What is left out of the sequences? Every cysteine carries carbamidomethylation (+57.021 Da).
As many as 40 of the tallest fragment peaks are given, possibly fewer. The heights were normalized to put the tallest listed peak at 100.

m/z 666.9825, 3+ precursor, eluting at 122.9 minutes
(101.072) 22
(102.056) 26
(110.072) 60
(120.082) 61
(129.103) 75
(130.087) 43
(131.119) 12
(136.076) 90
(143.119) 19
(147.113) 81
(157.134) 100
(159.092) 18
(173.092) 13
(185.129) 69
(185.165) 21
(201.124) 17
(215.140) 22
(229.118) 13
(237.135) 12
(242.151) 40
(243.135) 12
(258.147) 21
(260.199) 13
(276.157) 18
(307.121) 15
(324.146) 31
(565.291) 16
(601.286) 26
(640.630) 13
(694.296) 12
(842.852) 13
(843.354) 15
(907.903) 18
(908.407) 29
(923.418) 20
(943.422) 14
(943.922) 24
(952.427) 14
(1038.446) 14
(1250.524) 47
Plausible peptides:
1. LALQWHPDN[Deamidated]FQNEEEK	probable
Chemical formula: C89H127N23O30 | Calculated mass: 1997.9119 Da | Matched intensity: 74% | Bonds covered: 8 of 15 | Source protein: DnaJ homolog subfamily C member 3 (DNAJC3, Q13217) | Taxon: Homo sapiens | Stretches of unproven order: L3-W5, P7-D8, F10-E14
Explained peaks: 157.134 a2, 147.113 y1, 129.103 y1-H2O, 185.129 b2, 120.082 imm(F), 110.072 imm(H), 1250.524 y10, 130.087 y1-NH3, 242.151 int(LQ), 324.146 int(WH), 908.407 y14++ M+1, 102.056 imm(E), 943.922 y15++ M+1, 101.072 imm(Q), 258.147 y2-H2O, 923.418 y7, 907.903 y14++, 276.157 y2, 159.092 imm(W), 565.291 int(LQWH), 843.354 y13-NH3++ M+1, 1038.446 y8, 943.422 y15++, 842.852 y13-NH3++, 694.296 y11++

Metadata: This one is from Homo sapiens. Sample details: method: Q Exactive, LC-MS/MS. For digestion, trypsin was used. Fragmented by HCD.